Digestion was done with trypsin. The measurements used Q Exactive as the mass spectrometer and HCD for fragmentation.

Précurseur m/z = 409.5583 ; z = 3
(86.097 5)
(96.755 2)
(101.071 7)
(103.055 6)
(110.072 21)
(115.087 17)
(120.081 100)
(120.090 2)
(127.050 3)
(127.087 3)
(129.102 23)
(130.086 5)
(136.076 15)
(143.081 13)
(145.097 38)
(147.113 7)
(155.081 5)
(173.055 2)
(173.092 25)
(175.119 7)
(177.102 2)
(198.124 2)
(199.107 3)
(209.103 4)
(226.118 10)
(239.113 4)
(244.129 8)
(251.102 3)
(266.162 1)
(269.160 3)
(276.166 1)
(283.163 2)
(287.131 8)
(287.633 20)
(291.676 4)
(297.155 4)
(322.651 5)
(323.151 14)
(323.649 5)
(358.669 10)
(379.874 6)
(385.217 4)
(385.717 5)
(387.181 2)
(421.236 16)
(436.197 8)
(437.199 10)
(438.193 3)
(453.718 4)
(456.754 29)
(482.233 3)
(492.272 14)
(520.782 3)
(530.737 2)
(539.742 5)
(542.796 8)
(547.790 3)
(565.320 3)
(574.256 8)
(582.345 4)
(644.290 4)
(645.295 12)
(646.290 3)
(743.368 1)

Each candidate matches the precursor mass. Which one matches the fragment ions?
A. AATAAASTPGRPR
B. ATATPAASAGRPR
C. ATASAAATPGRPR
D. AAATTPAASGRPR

Answer: A
The number of matched b and y ions is 10 for A, 4 for B, 6 for C and 4 for D.

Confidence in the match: high
Identified fragments:
a2	115.087
b2	143.081
y1	175.119
b3-H2O	226.118
b3	244.129
y5-NH3++	283.163
y5++	291.676
b4-H2O	297.155
y7++	385.717
y8++	421.236
y9++	456.754
y10++	492.272
y11++	542.796
y5-NH3	565.320
y5	582.345